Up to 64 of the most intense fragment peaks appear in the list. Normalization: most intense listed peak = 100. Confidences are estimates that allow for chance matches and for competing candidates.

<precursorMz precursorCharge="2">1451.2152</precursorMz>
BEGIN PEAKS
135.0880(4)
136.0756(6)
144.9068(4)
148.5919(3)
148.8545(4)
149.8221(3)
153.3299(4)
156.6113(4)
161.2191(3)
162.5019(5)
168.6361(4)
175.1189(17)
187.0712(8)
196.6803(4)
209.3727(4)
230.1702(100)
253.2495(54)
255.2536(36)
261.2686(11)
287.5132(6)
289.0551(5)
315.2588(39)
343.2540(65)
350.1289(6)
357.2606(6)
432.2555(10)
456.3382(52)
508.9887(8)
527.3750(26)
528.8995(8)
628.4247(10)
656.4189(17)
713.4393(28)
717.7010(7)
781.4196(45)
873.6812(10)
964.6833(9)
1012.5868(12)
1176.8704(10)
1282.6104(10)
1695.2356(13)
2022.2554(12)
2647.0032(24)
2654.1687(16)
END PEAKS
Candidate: [+229.1629]-ILAEGIGEVQEIIDM[+15.9949]C[+45.9877]DYSVGLSR
Confidence in the match: 90%
Observed mass: 2900.416 Da
Identified fragments: 136.0756: imm. Y, 175.1189: y1, 187.0712: int EG, 230.1702: intact tag, 315.2588: a1, 343.2540: b1, 432.2555: y4, 456.3382: b2, 527.3750: b3, 628.4247: a4, 656.4189: b4, 713.4393: b5, 781.4196: y7, 1012.5868: b8

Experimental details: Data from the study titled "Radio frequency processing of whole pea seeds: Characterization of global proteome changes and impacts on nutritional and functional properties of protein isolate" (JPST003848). The sample material stems from Lathyrus oleraceus subsp. oleraceus. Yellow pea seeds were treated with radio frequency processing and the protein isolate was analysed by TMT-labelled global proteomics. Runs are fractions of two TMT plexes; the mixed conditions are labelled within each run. The sample: material: seed protein isolate. Enzyme: trypsin. Recorded on Q Exactive.